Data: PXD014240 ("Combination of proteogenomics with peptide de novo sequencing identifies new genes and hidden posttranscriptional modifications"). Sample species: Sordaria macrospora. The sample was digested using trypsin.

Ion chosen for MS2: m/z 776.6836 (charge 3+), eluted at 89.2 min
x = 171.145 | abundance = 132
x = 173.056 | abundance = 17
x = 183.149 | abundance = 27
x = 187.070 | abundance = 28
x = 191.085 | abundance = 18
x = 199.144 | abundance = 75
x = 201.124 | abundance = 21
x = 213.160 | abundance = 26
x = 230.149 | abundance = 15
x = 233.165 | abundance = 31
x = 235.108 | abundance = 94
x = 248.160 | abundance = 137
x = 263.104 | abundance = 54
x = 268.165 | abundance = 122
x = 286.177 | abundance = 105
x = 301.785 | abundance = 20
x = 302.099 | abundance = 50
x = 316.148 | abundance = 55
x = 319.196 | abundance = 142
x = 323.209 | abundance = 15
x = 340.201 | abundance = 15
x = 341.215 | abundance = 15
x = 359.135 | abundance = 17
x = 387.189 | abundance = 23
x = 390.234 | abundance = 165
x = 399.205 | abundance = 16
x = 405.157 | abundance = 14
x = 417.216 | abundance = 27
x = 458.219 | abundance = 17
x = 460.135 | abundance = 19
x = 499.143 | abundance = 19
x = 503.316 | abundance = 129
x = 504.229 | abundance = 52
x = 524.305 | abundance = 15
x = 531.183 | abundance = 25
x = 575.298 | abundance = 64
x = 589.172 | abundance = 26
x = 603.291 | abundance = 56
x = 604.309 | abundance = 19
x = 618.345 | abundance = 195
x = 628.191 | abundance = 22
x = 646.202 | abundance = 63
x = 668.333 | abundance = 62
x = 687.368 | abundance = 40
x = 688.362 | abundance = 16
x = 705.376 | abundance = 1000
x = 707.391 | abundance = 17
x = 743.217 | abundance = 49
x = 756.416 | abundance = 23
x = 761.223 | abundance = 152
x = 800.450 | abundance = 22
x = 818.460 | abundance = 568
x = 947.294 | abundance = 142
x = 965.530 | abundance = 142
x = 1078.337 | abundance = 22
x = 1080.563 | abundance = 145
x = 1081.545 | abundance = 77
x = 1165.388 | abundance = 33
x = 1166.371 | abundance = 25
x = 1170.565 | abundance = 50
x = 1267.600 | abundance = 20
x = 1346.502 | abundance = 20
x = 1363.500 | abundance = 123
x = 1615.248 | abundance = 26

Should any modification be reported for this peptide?
No modification to report.

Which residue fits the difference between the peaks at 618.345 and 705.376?
gap=87.031; residue=serine (S); residue mass=87.032

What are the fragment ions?
248.160 → y2 +TK
319.196 → y3 +A
390.234 → y4 +A
503.316 → y5 +I
618.345 → y6 +D
705.376 → y7 +S
818.460 → y8 +L
965.530 → y9 +F
1080.563 → y10 +D
199.144 → b2 +VV
286.177 → b3 +S
417.216 → b4 +M
603.291 → b5 +W
1363.500 → b13
230.149 → y2-H2O
687.368 → y7-H2O
800.450 → y8-H2O
268.165 → b3-H2O
399.205 → b4-H2O
575.298 → a5
173.056 → int(GD)
187.070 → int(GE)
201.124 → int(LS)
235.108 → int(DF-CO)
263.104 → int(DF)
302.099 → int(DGE)
316.148 → int(LSD)
359.135 → int(WGD)
387.189 → int(SDIA)
405.157 → int(SMW)
504.229 → int(VSMW)

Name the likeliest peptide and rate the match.
VVSMWGDGDDGEDFLSDIAATK
Posterior probability: 0.99
Next best: none in contention

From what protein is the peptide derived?
Protein transport protein SEC31 (SMACR_06728, A0A8S8ZL78), residues 493 to 514.

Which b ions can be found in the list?
b2, b3, b4, b5 and b13.

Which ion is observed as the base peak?
The ion y7 accounts for m/z 705.376: the last 7 residues (SDIAATK), charge 1+.

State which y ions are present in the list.
y2, y3, y4, y5, y6, y7, y8, y9 and y10.